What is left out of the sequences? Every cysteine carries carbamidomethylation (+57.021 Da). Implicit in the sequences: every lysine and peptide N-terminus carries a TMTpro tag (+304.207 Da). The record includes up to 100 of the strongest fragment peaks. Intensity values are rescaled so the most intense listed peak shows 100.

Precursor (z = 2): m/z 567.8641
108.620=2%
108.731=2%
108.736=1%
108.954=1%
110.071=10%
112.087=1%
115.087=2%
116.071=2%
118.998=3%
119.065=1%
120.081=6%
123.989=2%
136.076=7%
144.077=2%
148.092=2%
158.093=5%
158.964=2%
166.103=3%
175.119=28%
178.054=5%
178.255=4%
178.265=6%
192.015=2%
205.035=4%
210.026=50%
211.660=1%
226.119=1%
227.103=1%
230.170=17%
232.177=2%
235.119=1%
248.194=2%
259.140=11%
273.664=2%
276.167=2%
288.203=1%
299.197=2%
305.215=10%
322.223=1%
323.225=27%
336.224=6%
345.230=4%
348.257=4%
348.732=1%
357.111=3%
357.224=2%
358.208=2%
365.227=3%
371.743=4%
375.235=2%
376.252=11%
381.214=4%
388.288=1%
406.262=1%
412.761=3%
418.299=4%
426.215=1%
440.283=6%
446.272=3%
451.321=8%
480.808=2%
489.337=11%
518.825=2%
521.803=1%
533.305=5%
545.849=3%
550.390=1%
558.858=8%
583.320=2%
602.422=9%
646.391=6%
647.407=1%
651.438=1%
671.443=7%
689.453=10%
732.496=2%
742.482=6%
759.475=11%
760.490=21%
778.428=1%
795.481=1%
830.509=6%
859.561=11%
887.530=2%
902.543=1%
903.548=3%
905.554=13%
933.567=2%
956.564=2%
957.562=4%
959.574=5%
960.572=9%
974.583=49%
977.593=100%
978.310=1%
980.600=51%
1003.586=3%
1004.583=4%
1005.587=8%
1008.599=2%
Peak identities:
y(1) +R 175.119
y(2) +T 276.167
y(3) +V 375.235
y(4) +A 446.272
y(5) +S 533.305
y(6) +L 646.391
y(7) +L 759.475
b(1) +A 376.252
b(2) +L 489.337
b(3) +L 602.422
b(4) +S 689.453
b(5) +A 760.490
b(6) +V 859.561
y(1)-17 158.093
y(2)-17 259.140
y(3)-18 357.224
y(3)-17 358.208
b(4)-18 671.443
b(5)-18 742.482
a(1) 348.257
a(5) 732.496
precursor-18^2 558.858
imm(R-17) 112.087
whole tag 305.215
Rank 1: ALLSAVTR, probability 0.99
Molecular formula: C44[13C]7H92N12[15N]2O14; Monoisotopic mass: 1133.7093 Da; Share of listed intensity explained: 27%; Precursor neutral mass: 1133.714 Da

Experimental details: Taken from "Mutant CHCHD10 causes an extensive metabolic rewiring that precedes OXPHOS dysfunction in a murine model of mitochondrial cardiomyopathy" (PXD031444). Sample organism: Mus musculus. The sample: material: heart. The protein sample was treated with trypsin for digestion. How were the spectra acquired? On Orbitrap Fusion Lumos, using HCD.